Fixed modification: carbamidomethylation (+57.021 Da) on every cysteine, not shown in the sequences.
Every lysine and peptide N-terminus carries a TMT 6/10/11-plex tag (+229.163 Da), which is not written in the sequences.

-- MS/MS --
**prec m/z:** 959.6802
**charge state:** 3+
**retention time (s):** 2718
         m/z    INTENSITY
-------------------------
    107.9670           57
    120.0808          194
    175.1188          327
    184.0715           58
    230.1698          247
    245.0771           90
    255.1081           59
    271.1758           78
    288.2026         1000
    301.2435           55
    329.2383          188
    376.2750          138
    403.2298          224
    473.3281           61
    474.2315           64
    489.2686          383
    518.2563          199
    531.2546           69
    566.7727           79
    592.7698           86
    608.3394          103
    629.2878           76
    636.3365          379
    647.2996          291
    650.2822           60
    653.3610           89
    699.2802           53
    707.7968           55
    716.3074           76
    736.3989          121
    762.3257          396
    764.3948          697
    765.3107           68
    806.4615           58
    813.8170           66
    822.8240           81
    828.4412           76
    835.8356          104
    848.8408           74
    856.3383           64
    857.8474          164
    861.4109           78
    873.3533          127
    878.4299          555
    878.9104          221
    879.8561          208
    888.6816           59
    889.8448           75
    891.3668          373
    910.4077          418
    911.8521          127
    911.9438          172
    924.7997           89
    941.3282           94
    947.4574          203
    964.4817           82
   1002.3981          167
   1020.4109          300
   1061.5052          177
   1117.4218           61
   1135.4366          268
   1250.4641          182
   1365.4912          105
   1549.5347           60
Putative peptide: VCFQNS[Phospho]NAS[Phospho]DDDDEEDEDDLR
Estimated confidence: almost certain, 99%
Chemical formula: C104[13C]4H164N29[15N]O56P2S | Calculated monoisotopic mass: 2876.0208 Da | Intensity explained: 70% | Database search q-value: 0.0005 | Source protein: Eukaryotic elongation factor 2 kinase (eef2k, E7F318) | Protein's organism: Danio rerio | Stretches of unproven order: S6-D10
What each peak is:
mz,ion
120.0808,F immonium
175.1188,y1
230.1698,intact tag
245.0771,internal-DE
271.1758,y2-NH3
288.2026,y2
301.2435,a1
329.2383,b1
403.2298,y3
489.2686,b2
518.2563,y4
608.3394,a3
629.2878,y5-H2O
636.3365,b3
647.2996,y5
736.3989,a4
762.3257,y6
764.3948,b4
861.4109,b5-NH3
873.3533,y7-H2O
878.4299,b5
891.3668,y7
947.4574,b6-H3PO4
1002.3981,y8-H2O
1020.4109,y8
1061.5052,b7-H3PO4
1117.4218,y9-H2O
1135.4366,y9
1250.4641,y10
1365.4912,y11
1549.5347,y13-H3PO4

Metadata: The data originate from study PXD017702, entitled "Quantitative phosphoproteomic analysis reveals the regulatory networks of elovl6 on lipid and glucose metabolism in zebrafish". Organism: Danio rerio. Sample conditions: material: liver; extract: IMAC phosphopeptide enrichment; tmt mix: wild type and elovl6 knockout livers. Proteins were subjected to digestion with trypsin. Setup: Q Exactive Plus, HCD.